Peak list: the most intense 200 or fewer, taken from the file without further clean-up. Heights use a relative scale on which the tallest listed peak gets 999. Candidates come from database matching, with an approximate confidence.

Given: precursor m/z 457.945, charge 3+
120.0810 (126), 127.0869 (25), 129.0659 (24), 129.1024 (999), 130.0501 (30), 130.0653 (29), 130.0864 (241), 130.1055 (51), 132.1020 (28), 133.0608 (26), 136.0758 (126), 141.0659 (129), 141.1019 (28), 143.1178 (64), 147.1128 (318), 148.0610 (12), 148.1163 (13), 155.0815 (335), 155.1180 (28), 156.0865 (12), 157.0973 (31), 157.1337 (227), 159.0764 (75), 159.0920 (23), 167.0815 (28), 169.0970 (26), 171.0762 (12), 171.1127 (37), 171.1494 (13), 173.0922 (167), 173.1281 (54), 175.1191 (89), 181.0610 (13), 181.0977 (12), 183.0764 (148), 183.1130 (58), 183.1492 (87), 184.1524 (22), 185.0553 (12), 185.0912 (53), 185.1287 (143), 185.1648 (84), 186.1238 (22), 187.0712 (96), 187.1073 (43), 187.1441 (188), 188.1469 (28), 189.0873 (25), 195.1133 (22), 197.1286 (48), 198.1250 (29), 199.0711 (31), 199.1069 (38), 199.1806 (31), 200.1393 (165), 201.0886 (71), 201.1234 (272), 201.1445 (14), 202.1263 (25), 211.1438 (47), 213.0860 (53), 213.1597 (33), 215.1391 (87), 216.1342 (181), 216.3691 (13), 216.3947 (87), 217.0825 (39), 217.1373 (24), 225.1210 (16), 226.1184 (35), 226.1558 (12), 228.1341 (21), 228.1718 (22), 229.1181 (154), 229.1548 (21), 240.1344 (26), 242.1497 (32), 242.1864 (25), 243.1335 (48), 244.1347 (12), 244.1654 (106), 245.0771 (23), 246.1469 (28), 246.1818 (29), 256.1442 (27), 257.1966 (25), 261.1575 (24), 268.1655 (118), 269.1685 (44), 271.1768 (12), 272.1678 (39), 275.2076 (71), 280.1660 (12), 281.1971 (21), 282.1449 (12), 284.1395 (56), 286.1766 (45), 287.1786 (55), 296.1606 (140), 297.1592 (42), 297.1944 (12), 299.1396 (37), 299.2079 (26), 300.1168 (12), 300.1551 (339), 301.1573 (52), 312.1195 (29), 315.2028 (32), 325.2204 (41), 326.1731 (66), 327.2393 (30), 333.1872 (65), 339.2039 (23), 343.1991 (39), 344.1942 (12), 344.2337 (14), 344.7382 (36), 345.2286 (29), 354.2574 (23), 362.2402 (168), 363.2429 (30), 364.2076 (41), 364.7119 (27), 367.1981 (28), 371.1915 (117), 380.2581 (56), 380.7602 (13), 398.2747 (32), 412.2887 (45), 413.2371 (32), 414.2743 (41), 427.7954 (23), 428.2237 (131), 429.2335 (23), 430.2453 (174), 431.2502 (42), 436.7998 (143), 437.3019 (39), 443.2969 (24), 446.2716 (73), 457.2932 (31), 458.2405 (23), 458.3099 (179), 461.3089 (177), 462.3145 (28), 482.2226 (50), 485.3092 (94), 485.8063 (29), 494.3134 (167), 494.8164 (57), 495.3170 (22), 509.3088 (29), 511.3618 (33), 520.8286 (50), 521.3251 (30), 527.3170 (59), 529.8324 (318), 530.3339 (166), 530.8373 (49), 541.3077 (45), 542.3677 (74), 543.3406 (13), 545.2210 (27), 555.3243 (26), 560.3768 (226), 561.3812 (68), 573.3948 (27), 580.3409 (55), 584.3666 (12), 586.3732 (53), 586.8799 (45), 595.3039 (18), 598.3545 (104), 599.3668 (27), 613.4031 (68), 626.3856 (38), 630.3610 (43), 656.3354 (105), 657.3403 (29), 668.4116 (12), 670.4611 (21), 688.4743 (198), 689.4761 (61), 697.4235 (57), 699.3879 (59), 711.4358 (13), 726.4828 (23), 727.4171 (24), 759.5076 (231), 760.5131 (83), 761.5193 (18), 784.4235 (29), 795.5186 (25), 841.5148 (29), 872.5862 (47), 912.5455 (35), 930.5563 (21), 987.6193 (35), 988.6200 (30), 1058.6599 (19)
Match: EALADLAKVVSKK
ID confidence: confident, 99%
Not ruled out: n/a
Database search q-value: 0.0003 | Source protein: Bet v1-like protein (AA0117_g4535, A0A177DF78) | Observed mass: 1370.813 Da
Fragment annotation: 129.1024 (y1-H2O), 130.0864 (y1-NH3), 147.1128 (y1), 148.1163 (y1 13C), 173.0922 (a2), 183.0764 (b2-H2O), 201.0886 (b2), 257.1966 (y2-H2O), 275.2076 (y2), 286.1766 (a3), 296.1606 (b3-H2O), 297.1944 (int VSK-H2O), 299.2079 (int AKV), 300.1551 (int LAD), 301.1573 (int LAD 13C), 315.2028 (int VSK), 327.2393 (int KVV), 344.7382 (y6^2+), 362.2402 (y3), 363.2429 (y3 13C), 367.1981 (b4-H2O), 371.1915 (int ALAD), 380.2581 (y7^2+), 380.7602 (y7^2+ 13C), 398.2747 (int AKVV), 412.2887 (int LAKV), 413.2371 (int LADL), 414.2743 (int KVVS), 427.7954 (y8-H2O^2+), 436.7998 (y8^2+), 437.3019 (y8^2+ 13C), 443.2969 (y4-H2O), 461.3089 (y4), 462.3145 (y4 13C), 482.2226 (b5-H2O), 485.3092 (y9-H2O^2+), 485.8063 (y9-H2O^2+ 13C), 494.3134 (y9^2+), 494.8164 (y9^2+ 13C), 495.3170 (y9^2+ 13C2), 520.8286 (y10-H2O^2+), 521.3251 (y10-H2O^2+ 13C), 529.8324 (y10^2+), 530.3339 (y10^2+ 13C), 530.8373 (y10^2+ 13C2), 542.3677 (y5-H2O), 560.3768 (y5), 561.3812 (y5 13C), 586.3732 (y11^2+), 586.8799 (y11^2+ 13C), 595.3039 (b6-H2O), 670.4611 (y6-H2O), 688.4743 (y6), 689.4761 (y6 13C), 759.5076 (y7), 760.5131 (y7 13C), 761.5193 (y7 13C2), 872.5862 (y8), 987.6193 (y9), 988.6200 (y9 13C), 1058.6599 (y10)

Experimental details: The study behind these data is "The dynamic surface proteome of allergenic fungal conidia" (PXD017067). Conditions of this sample: organism: Alternaria alternata; material: resting conidia. Digestion was done with trypsin. Tandem mass spectra were obtained on Q Exactive.